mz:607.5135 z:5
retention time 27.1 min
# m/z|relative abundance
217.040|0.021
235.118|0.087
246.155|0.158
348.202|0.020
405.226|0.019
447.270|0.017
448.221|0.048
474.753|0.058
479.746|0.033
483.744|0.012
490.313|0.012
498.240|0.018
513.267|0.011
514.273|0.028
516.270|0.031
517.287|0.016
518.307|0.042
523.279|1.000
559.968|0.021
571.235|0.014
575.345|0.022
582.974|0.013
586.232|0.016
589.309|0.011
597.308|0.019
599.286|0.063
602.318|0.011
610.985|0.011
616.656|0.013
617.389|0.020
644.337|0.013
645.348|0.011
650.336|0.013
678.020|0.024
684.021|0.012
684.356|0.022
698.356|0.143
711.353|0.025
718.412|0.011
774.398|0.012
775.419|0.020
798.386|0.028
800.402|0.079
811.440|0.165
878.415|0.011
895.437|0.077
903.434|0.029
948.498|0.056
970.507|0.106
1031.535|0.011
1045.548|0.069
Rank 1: RPALHPLHRGLGEDQSTTTAPSNGVEHR (0.90)
Modifications: none
Molecular formula: C127H205N45O42
Monoisotopic mass: 3032.5289 Da
Mass error: +0.7 ppm
Explained intensity: 11%
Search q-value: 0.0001
Protein match: Myotubularin-related protein 13 (Sbf2, E9PXF8)
Measured neutral mass: 3032.531 Da
Fragment annotation: 597.308: y5, 711.353: y6, 798.386: y7, 895.437: y8, 448.221: y8++, 483.744: y9++, 575.345: b5, 775.419: b14++, 517.287: b14+++, 559.968: b15+++, 878.415: y8-NH3
Probably mixed in: GIPHLVTHDAR (2+, m/z 608.33): 246.155: y2, 405.226: b4, 498.240: y4, 518.307: b5, 599.286: y5, 698.356: y6, 811.440: y7, 948.498: y8, 970.507: b9, 1045.548: y9

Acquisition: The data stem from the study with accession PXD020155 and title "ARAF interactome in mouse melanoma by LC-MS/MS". Sample origin: Mus musculus. The sample: strain: NRAS-mutated mouse melanoma cells; material: cultured melanoma cells; medium: HAM F-12 with 10% fetal bovine serum; extract: anti-ARAF immunoprecipitation, on-bead tryptic digest. Enzyme used for proteolysis: trypsin. MS instrument: Q Exactive HF-X | fragmentation: HCD.